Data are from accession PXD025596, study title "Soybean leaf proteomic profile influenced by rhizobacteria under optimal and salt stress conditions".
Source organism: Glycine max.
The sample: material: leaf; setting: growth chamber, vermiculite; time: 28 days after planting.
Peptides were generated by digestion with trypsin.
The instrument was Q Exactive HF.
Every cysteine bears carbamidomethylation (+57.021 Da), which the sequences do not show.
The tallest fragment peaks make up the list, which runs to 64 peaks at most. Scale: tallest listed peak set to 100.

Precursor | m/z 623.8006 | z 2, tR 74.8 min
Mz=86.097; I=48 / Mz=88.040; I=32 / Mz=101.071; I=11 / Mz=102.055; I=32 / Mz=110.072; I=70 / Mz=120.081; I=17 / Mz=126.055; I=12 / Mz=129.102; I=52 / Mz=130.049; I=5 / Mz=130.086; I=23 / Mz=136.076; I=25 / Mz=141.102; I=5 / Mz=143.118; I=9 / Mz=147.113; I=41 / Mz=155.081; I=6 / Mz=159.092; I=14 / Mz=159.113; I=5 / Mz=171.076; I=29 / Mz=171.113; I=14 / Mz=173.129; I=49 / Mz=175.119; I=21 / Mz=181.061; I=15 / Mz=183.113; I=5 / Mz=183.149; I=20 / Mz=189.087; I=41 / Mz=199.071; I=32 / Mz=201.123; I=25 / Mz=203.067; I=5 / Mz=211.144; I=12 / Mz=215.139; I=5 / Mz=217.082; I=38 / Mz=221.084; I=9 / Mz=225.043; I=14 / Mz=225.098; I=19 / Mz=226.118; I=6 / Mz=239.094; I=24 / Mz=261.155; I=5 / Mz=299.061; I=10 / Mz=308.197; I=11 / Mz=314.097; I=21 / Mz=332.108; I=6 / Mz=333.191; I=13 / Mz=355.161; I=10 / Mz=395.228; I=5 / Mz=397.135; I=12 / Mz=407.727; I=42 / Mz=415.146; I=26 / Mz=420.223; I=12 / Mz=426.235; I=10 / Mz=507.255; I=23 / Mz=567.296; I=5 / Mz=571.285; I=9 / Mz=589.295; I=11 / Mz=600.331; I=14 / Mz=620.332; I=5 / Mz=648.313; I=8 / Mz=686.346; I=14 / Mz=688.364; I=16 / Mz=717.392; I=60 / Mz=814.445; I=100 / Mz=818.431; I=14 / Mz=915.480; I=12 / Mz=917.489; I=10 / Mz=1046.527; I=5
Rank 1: ESDTPPLSSWK
Confidence: confident
Mods: none | Molecular formula: C55H83N13O20 | Monoisotopic mass: 1245.5877 Da | Precursor mass error: -0.9 ppm | Backbone bonds with an ion: 8 of 10 | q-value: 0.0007 | Protein match: NADP-dependent oxidoreductase domain-containing protein (LOC100807798, I1KWT3) | Position in protein: 330-340 | Protein's organism: Glycine max | Observed mass: 1245.587 Da | Residues the ladder does not order: E1-S2, P6-L7
Identified fragments:
Imm-L/I: 86.097
Imm-D: 88.040
a(1): 102.055
y(1)-H2O: 129.102
y(1)-NH3: 130.086
y(1): 147.113
Imm-W: 159.092
LS-CO internal: 173.129
LS-H2O internal: 183.113
PL-CO internal: 183.149
a(2): 189.087
b(2)-H2O: 199.071
LS internal: 201.123
SD internal: 203.067
PL internal: 211.144
b(2): 217.082
PPL internal: 308.197
b(3)-H2O: 314.097
b(3): 332.108
y(2): 333.191
PPLS internal: 395.228
y(7)^2+: 407.727
b(4)-H2O: 415.146
y(3): 420.223
y(4): 507.255
PLSSW internal: 571.285
y(6): 717.392
y(7): 814.445